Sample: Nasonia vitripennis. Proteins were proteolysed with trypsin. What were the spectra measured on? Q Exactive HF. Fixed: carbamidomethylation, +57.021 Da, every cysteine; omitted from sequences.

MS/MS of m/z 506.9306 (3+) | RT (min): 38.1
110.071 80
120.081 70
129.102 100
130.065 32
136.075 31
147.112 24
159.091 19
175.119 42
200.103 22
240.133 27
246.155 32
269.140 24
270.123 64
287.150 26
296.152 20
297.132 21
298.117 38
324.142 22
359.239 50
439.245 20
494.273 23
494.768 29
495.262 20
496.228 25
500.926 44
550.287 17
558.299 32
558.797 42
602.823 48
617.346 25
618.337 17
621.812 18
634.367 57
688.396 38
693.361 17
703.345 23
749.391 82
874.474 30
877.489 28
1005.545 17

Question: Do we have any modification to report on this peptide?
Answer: No, there is none to report.

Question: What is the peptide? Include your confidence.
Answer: QWAQQKDQFLAR (confidence 99%)

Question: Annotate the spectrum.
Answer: y6 at 749.391; F immonium at 120.081; y5 at 634.367; y3 at 359.239; y10^2 at 602.823; parent-H2O^3 at 500.926; y9-NH3^2 at 558.797; y1 at 175.119; b2-NH3 at 298.117; y2 at 246.155; y9-H2O^2 at 558.299; y8-NH3^2 at 494.768; y7 at 877.489; a2 at 287.150; b4-H2O at 496.228; y8-H2O^2 at 494.273; internal AQ at 200.103; b2-H2O at 297.132; y7^2 at 439.245; W immonium at 159.091; y8 at 1005.545

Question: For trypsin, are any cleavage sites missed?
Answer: 1 altogether: after K6.

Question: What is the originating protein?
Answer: Troponin T (A0A7M7QA75), residues 335 to 346.

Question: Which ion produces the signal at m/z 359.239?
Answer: The peak at m/z 359.239 comes from y3, that is, the last 3 residues (LAR), charge 1+.

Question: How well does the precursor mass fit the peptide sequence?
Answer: The theoretical value, m/z 506.9319, yields a relative error of -2.6 ppm.